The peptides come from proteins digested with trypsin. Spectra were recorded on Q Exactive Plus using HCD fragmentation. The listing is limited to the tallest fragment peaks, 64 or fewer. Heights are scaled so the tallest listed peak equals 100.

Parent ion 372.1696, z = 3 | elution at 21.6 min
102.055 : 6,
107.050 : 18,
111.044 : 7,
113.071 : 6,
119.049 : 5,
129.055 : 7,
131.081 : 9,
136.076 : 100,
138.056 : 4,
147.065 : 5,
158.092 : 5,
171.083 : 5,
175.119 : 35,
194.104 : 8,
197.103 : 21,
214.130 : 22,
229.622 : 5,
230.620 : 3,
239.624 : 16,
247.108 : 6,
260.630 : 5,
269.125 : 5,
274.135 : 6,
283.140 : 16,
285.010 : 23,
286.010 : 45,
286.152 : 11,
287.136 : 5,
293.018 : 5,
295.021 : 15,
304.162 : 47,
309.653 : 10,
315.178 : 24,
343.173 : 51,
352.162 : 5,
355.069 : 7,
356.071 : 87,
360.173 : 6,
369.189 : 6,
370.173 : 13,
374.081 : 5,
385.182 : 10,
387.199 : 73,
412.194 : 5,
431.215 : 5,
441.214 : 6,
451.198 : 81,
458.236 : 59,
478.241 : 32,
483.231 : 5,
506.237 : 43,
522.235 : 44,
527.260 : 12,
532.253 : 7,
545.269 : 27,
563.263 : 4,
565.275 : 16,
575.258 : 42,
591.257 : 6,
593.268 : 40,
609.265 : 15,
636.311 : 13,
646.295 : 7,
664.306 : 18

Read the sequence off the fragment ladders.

Charge 3+ and m/z 372.1696 put the neutral mass of the precursor at 1113.487 Da.

y series | from C-terminus | start H2O + H+ (19.018):
y1 175.119: +156.101 = R
y2 304.162: +129.043 = E
y3 451.198: +147.036 = M(+15.99)
y4 522.235: +71.037 = A
y5 609.265: +87.030 = S
What remains between the final y ion and the whole peptide (MH+)? 505.23 = an unresolved gap

b series read N-terminus first; origin at a proton (1.007):
b2 214.130: +213.123 = possibly G + R, or N + V
b3 343.173: +129.043 = E
b4 506.237: +163.064 = Y
b5 593.268: +87.031 = S
b6 664.306: +71.038 = A
MH+ less water exceeds the last b ion by 432.18, corresponding to an unresolved gap

These steps get as far as {213.123}EYSAM[+15.9949]ER, leaving the gaps open.

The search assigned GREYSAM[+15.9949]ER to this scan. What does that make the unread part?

213.123 = GR (calculated 213.123)
The peptide's calculated mass is 1113.487 Da.

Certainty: very high
Assigned peaks: immonium E (102.06), immonium Y (136.08), y1-NH3 (158.09), y1 (175.12), b2-NH3 (197.10), b2 (214.13), y2-H2O (286.15), y2-NH3 (287.14), y2 (304.16), a3 (315.18), b3 (343.17), y3-CH4SO (387.20), y3 (451.20), y4-CH4SO (458.24), a4 (478.24), b4 (506.24), y4 (522.24), y5-CH4SO (545.27), a5 (565.28), b5-H2O (575.26), y5-H2O (591.26), b5 (593.27), y5 (609.27), a6 (636.31), b6-H2O (646.30), b6 (664.31)